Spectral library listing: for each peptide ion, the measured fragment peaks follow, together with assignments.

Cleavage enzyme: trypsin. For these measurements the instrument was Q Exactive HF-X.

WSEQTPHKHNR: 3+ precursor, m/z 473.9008
100.760, 0.041; 101.071, 0.060 imm Q
110.072, 0.101 imm H; 125.125, 0.047
129.102, 0.126; 129.420, 0.070
130.065, 0.329; 132.081, 0.342
142.065, 0.058; 154.305, 0.045
159.092, 1.000 imm W; 170.060, 0.540
174.206, 0.040; 175.119, 0.167 y1
202.376, 0.039; 213.087, 0.088
217.082, 0.060 internal SE; 229.097, 0.117
231.098, 0.143; 240.098, 0.050
257.092, 0.141; 264.552, 0.048
289.162, 0.076 y2; 345.141, 0.057 internal SEQ
346.191, 0.116 y5²⁺; 358.141, 0.076
363.214, 0.063 internal PHK; 368.125, 0.057
379.901, 0.059; 394.718, 0.311 y6²⁺
423.225, 0.052; 426.221, 0.356 y3
445.244, 0.070 y7²⁺; 458.893, 0.150
462.555, 0.103; 468.225, 0.240 p-NH3³⁺
491.753, 0.088; 500.755, 0.095 y8-NH3²⁺
554.317, 0.249 y4; 556.278, 0.053
564.787, 0.192 y9-H2O²⁺; 573.792, 0.179 y9²⁺
608.302, 0.122 y10-H2O²⁺; 617.308, 0.627 y10²⁺
636.299, 0.138; 691.371, 0.080 y5
732.459, 0.050; 788.429, 0.477 y6
809.800, 0.052; 889.476, 0.095 y7
914.325, 0.046; 1006.405, 0.048
Estimated confidence: secure, 99%

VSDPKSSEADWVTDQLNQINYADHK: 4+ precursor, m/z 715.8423
101.071, 0.173 imm Q; 110.072, 0.200 imm H
120.081, 0.152; 129.102, 0.643 y1-H2O
130.065, 0.244; 130.086, 0.082 y1-NH3
132.081, 0.092; 136.076, 0.339 imm Y
147.113, 0.148 y1; 148.076, 0.072
159.092, 1.000 imm W; 159.113, 0.141 a2
173.129, 0.070 internal VT-CO; 175.119, 0.059
185.092, 0.085 internal DP-CO; 187.087, 0.065
187.108, 0.119 b2; 201.123, 0.077 internal VT
213.087, 0.085 internal DP; 217.082, 0.077 internal SE
226.119, 0.060; 226.155, 0.171 internal PK
244.093, 0.126 internal DQ; 244.166, 0.256
258.160, 0.078; 266.161, 0.075 y2-H2O
274.118, 0.056 internal DW-CO; 284.124, 0.068 b3-H2O
284.172, 0.242 y2; 302.113, 0.079 internal DW
312.192, 0.063; 345.141, 0.205 internal TDQ
399.199, 0.076 y3; 458.224, 0.060 internal TDQL
470.236, 0.114 y4; 529.261, 0.055 internal PKSSE
582.336, 0.148; 587.772, 0.059
600.300, 0.068 internal PKSSEA; 601.768, 0.062 b11²⁺
602.798, 0.061; 633.299, 0.114 y5
663.829, 0.078 y11-NH3²⁺; 700.330, 0.057
729.852, 0.067 y12²⁺; 747.343, 0.326 y6
763.374, 0.055; 771.866, 0.067 y13-NH3²⁺
775.435, 0.177; 780.376, 0.239 y13²⁺
829.911, 0.083 y14²⁺; 830.397, 0.076 b8
860.427, 0.202 y7; 867.974, 0.174
879.506, 0.101; 901.409, 0.148
917.502, 0.092; 971.460, 0.062 y8-NH3
988.487, 0.101 y8; 1016.452, 0.475 b10
1085.502, 0.085 y9-NH3; 1102.529, 0.300 y9
1202.533, 0.098 b11; 1215.613, 0.096 y10
Estimated confidence: secure, 99%

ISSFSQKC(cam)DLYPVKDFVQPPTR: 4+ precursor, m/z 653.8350
101.071, 0.193 imm Q; 102.055, 0.089
110.072, 0.268; 120.081, 0.411 imm F
129.102, 0.826; 130.086, 0.178
136.076, 0.640 imm Y; 147.113, 0.299
167.081, 0.087; 169.134, 0.168
173.128, 0.304 a2; 175.119, 0.126 y1
185.165, 0.382; 197.128, 0.088
201.123, 0.199 b2; 207.113, 0.107
213.087, 0.090; 213.160, 0.106
216.098, 0.120; 223.155, 0.149
226.119, 0.228; 228.134, 0.182
244.093, 0.167; 244.129, 0.093
244.165, 0.254; 251.150, 0.189
258.145, 0.081; 333.213, 0.099
373.219, 0.103 y3; 448.216, 0.182
470.272, 0.703 y4; 474.737, 0.137
514.193, 0.138; 517.242, 0.088 internal KC(cam)DL
523.750, 0.116; 544.298, 0.188 y9²⁺
563.245, 0.135; 573.317, 0.103
573.650, 0.227; 579.311, 0.084
596.340, 0.174; 598.332, 0.188 y5
642.290, 0.159; 642.359, 0.270 y11²⁺
660.299, 1.000; 697.401, 0.133 y6
725.351, 0.093; 728.380, 0.083
762.418, 0.087; 773.383, 0.255
811.448, 0.135; 814.448, 0.087
836.472, 0.150; 844.469, 0.181 y7
859.472, 0.278; 859.972, 0.535
936.446, 0.347; 948.472, 0.097
959.495, 0.392 y8; 1047.476, 0.131
1053.466, 0.129 b9; 1056.578, 0.179
1087.591, 0.199 y9; 1283.709, 0.161 y11
Estimated confidence: secure, 99%

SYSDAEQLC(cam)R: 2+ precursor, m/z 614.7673
101.071, 0.016 imm Q; 102.055, 0.014 imm E
110.072, 0.070; 120.081, 0.022
129.102, 0.240; 130.086, 0.048
136.076, 0.215 imm Y; 147.113, 0.065
157.061, 0.013; 158.092, 0.016 y1-NH3
175.071, 0.013 internal SD-CO; 175.119, 0.129 y1
178.086, 0.072; 187.071, 0.012 internal DA
201.087, 0.018 internal AE; 201.123, 0.024
203.066, 0.049 internal SD; 223.108, 1.000 a2
228.170, 0.025; 234.145, 0.014
237.134, 0.012; 240.134, 0.014
244.166, 0.018; 249.160, 0.029
251.102, 0.208 b2; 258.145, 0.024
274.103, 0.026 internal SDA; 276.156, 0.013
282.121, 0.015; 290.145, 0.019
300.173, 0.012; 316.204, 0.012
318.123, 0.015 y2-NH3; 320.124, 0.015 b3-H2O
321.177, 0.027; 335.149, 0.087 y2
338.135, 0.024 b3; 343.197, 0.019
371.190, 0.011 internal EQL; 403.147, 0.012 internal SDAE
435.151, 0.021 b4-H2O; 448.232, 0.079 y3
472.291, 0.019; 478.193, 0.014
506.189, 0.014 b5-H2O; 524.196, 0.015 b5
559.267, 0.020 y4-NH3; 565.313, 0.025
576.292, 0.172 y4; 687.326, 0.020 y5-H2O
700.401, 0.021; 705.335, 0.161 y5
759.346, 0.012 y6-NH3; 776.371, 0.266 y6
787.433, 0.069; 886.500, 0.029
891.397, 0.213 y7; 960.418, 0.044 y8-H2O
961.406, 0.031 y8-NH3; 978.430, 0.690 y8
988.414, 0.018; 1001.525, 0.117
1114.144, 0.013; 1114.272, 0.012
Estimated confidence: secure, 99%